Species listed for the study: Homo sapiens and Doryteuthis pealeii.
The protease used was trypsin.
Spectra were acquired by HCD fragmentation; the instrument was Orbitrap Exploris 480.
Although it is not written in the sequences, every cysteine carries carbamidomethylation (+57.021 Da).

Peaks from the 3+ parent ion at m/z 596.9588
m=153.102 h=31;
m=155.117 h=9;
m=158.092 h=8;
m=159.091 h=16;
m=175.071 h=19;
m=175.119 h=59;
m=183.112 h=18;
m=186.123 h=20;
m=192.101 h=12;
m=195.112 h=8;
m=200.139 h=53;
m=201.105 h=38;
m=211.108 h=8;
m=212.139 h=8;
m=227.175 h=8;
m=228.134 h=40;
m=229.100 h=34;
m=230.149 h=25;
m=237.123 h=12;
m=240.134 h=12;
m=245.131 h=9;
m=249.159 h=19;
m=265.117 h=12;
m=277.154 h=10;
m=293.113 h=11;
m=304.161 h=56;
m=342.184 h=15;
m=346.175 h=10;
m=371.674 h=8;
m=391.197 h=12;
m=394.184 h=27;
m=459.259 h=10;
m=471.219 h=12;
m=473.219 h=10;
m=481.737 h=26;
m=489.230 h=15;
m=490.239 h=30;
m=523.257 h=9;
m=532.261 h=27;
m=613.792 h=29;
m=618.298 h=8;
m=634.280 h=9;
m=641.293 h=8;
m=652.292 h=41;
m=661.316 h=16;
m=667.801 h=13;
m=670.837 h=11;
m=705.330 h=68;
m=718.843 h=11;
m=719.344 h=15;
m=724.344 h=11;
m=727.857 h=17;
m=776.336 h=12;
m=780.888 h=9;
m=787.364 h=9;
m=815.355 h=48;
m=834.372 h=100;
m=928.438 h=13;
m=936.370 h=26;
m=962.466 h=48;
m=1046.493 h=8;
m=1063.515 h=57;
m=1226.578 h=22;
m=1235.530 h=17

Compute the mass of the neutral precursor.
Using (m/z − 1.00728) × 3, the mass is 1787.855 Da.

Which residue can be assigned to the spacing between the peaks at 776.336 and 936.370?
The residue mass of cysteine (C) with carbamidomethylation is 160.031, which matches the gap of 160.034.

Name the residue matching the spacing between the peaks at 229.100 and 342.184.
Difference 113.084, in line with leucine or isoleucine (L/I) (residue mass 113.084).

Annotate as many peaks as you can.
- y1, 175.119
- y2, 304.161
- y5, 661.316
- y6, 776.336
- y7, 936.370
- y10, 1235.530
- y11++, 667.801
- y12++, 724.344
- y13++, 780.888
- b2, 229.100
- b3, 342.184
- y1-NH3, 158.092
- a2, 201.105

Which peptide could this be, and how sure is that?
- PMILVGNKCDLEDER, near certain, 99%

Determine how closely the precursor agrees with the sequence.
The calculated m/z is 596.9588, so the error is 0.0 ppm.

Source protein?
Ras-related protein Rap-1A (RAP1A, P62834, Homo sapiens), residues 110 to 124; number of other genes with the same peptide: 2.